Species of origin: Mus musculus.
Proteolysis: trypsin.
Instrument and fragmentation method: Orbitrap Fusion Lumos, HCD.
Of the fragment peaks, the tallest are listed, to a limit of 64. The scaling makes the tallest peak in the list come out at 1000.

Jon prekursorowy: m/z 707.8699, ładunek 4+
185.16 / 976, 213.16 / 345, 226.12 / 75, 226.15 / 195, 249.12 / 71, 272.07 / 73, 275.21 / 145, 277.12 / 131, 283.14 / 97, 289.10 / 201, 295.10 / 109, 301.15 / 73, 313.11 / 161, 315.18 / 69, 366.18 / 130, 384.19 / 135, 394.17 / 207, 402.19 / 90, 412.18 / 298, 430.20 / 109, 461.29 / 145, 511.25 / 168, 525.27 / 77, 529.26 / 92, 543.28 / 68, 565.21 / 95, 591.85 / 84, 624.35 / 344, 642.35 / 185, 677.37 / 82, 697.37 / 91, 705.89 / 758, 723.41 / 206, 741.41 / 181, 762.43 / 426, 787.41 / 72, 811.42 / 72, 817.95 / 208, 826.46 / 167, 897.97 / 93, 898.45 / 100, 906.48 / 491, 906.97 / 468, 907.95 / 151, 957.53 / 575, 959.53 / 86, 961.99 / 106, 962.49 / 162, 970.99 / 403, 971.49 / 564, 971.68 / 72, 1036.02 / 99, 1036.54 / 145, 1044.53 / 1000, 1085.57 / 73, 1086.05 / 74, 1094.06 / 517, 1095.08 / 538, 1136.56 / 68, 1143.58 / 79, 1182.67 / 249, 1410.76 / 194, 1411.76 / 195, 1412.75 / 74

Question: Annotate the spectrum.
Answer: 275.21 (y2), 461.29 (y3), 624.35 (y4), 723.41 (y5), 957.53 (y7), 1182.67 (y9), 591.85 (y9(2+)), 677.37 (y11(2+)), 1410.76 (y12), 705.89 (y12(2+)), 762.43 (y13(2+)), 826.46 (y14(2+)), 906.48 (y15(2+)), 970.99 (y16(2+)), 1044.53 (y17(2+)), 1094.06 (y18(2+)), 1143.58 (y19(2+)), 213.16 (b2), 543.28 (b6), 642.35 (b7), 741.41 (b8), 697.37 (y12-NH3(2+)), 817.95 (y14-NH3(2+)), 897.97 (y15-NH3(2+)), 961.99 (y16-H2O(2+)), 962.49 (y16-NH3(2+)), 1036.02 (y17-NH3(2+)), 525.27 (b6-H2O), 185.16 (a2), 226.15 (PK internal), 249.12 (FE-CO internal), 277.12 (FE internal), 289.10 (C[+57.0215]Q internal), 301.15 (GGSV internal), 315.18 (WK internal), 565.21 (FEC[+57.0215]Q internal), 811.42 (PHVYWK internal), 971.49 (y16(2+) isotope), 1411.76 (y12 isotope)

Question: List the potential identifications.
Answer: LVEGGSVVFEC[+57.0215]QIGGNPKPHVYWKK
P(correct): 0.99

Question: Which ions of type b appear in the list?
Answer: b2, b6, b7 and b8.